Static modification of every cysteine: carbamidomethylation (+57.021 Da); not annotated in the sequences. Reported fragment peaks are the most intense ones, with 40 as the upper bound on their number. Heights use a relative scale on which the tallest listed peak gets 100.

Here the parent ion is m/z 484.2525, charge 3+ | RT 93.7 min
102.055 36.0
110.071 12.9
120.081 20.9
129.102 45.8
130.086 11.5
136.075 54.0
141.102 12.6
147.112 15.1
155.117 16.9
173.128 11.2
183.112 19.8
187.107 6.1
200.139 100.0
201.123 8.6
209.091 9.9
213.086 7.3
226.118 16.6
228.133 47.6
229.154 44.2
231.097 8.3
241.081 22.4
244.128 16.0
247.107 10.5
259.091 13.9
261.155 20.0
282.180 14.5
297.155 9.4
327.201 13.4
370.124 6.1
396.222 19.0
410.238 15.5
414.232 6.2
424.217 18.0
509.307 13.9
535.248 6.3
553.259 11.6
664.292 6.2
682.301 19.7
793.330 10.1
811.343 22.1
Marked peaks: 147.112 (y1) | 261.155 (y2) | 424.217 (y3) | 553.259 (y4) | 682.301 (y5) | 811.343 (y6) | 228.133 (b2) | 327.201 (b3) | 414.232 (b4) | 129.102 (y1-H2O) | 130.086 (y1-NH3) | 244.128 (y2-NH3) | 535.248 (y4-H2O) | 664.292 (y5-H2O) | 793.330 (y6-H2O) | 396.222 (b4-H2O) | 509.307 (b5-H2O) | 200.139 (a2) | 173.128 (int SL-CO) | 183.112 (int SL-H2O) | 187.107 (int VS) | 201.123 (int SL) | 231.097 (int EE-CO) | 241.081 (int EE-H2O) | 259.091 (int EE) | 102.055 (imm E) | 136.075 (imm Y)
Peptide: NIVSLIEEEYNK - 99%
PTMs: none | Calculated mass: 1449.7351 Da | Precursor error: +0.4 ppm | Bond coverage: 9 of 11 | Source protein: Integrin beta (bma-pat-3, A0A0K0JT35) | Location: 384-395 | Order not shown by the fragments: N1-I2

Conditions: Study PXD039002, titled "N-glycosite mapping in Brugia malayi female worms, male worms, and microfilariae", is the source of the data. Origin (species): Brugia malayi. The enzyme used for digestion was trypsin. The fragmentation method was HCD, and the measurements were made on Q Exactive.